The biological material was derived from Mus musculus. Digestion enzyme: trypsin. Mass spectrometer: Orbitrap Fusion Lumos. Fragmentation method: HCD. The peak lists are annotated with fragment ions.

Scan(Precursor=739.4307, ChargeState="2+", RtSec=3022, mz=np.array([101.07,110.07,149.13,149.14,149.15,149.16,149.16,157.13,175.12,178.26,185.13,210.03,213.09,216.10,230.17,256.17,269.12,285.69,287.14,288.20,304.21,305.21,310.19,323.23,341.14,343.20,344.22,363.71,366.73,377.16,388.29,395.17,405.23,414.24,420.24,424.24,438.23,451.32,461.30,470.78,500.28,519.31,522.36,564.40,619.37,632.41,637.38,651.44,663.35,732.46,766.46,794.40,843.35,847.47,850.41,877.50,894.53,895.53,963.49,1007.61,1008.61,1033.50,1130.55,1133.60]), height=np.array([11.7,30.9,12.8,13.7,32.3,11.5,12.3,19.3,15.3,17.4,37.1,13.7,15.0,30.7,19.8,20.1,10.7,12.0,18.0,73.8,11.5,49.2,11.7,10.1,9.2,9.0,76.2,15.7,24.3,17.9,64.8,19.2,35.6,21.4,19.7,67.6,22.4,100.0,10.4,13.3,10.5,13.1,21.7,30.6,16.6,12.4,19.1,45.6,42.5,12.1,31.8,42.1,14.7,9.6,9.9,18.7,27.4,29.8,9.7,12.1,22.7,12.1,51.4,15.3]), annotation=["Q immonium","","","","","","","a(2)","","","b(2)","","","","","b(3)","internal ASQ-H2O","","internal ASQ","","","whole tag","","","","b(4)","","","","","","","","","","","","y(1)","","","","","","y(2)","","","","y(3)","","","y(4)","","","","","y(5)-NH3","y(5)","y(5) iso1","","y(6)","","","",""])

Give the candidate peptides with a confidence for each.
ALASQLQDSLK[+304.2071] 99%

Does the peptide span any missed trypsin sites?
None present.

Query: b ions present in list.
b2, b3 and b4.